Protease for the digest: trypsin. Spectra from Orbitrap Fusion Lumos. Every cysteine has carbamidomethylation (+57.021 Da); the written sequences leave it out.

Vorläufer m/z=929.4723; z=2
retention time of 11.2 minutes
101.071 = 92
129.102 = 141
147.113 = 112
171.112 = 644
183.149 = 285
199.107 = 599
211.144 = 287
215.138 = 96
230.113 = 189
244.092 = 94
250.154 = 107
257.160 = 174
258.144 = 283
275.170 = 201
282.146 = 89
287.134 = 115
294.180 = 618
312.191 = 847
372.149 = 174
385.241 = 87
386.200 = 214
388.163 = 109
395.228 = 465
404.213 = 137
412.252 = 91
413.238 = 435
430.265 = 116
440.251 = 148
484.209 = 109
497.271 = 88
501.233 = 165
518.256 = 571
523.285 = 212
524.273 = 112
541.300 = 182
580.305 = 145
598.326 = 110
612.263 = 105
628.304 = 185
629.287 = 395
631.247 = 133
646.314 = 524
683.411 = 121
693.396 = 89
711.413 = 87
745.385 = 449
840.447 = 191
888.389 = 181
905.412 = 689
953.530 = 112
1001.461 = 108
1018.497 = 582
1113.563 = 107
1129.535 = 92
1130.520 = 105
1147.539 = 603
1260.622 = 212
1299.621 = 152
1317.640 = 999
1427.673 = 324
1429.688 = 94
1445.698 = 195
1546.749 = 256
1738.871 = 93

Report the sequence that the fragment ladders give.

Precursor m/z 929.4723, charge 2+, neutral mass 1856.930 Da.

We read the y series from the C-terminus, starting from water plus a proton (19.018):
y1 147.113: +128.095 = K
y2 275.170: +128.057 = Q
y3 404.213: +129.043 = E
y4 518.256: +114.043 = N
y5 646.314: +128.058 = Q
y6 745.385: +99.071 = V
y7 905.412: +160.027 = C(+57.02)
y8 1018.497: +113.085 = L/I
y9 1147.539: +129.042 = E
y10 1260.622: +113.083 = L/I
y11 1317.640: +57.018 = G
y12 1445.698: +128.058 = Q
y13 1546.749: +101.051 = T
From the final y ion to the full peptide (MH+): 311.19 = unidentified residues

From a start of one proton (1.007), the b ions read from the N-terminal end:
b2 199.107: +198.100 = a gap that could be P + T
b3 312.191: +113.084 = L/I
b4 413.238: +101.047 = T
b5 541.300: +128.062 = Q
b(n) 840.447: +299.147 = a gap that could be L/I + W
b(n) 953.530: +113.083 = L/I
b(n) 1113.563: +160.033 = C(+57.02)

Putting the steps together: [198.100]LTQGLELCVQNEQK. This is not a full sequence. Each L may be isoleucine.

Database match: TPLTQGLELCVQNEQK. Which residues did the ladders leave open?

- TP: calculated 198.100, observed 198.100
Peptide mass: 1856.930 Da (calculated).

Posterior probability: 99%
Fragment annotation: 1317.64 (y11); 312.19 (b3); 905.41 (y7); 171.11 (a2); 294.18 (b3-H2O); 1147.54 (y9); 199.11 (b2); 1018.50 (y8); 518.26 (y4); 646.31 (y5); 395.23 (b4-H2O); 745.39 (y6); 413.24 (b4); 629.29 (y5-NH3); 211.14 (internal-PL); 183.15 (internal-PL-CO); 258.14 (y2-NH3); 1546.75 (y13); 386.20 (y3-H2O); 1260.62 (y10); 523.29 (b5-H2O); 275.17 (y2); 1445.70 (y12); 840.45 (b8); 230.11 (internal-TQ); 628.30 (y5-H2O); 541.30 (b5); 888.39 (y7-NH3); 372.15 (internal-QNE); 257.16 (y2-H2O); 501.23 (y4-NH3); 440.25 (internal-PLTQ); 580.31 (b6-H2O); 129.10 (y1-H2O); 404.21 (y3); 287.13 (internal-TQG); 524.27 (b5-NH3); 953.53 (b9); 147.11 (y1); 388.16 (internal-CVQ); 1001.46 (y8-NH3); 1113.56 (b10); 1130.52 (y9-NH3); 215.14 (internal-LT); 244.09 (internal-NE); 1738.87 (y15-H2O); 101.07 (immonium Q); 1129.54 (y9-H2O); 693.40 (b7-H2O); 497.27 (internal-PLTQG); 385.24 (a4)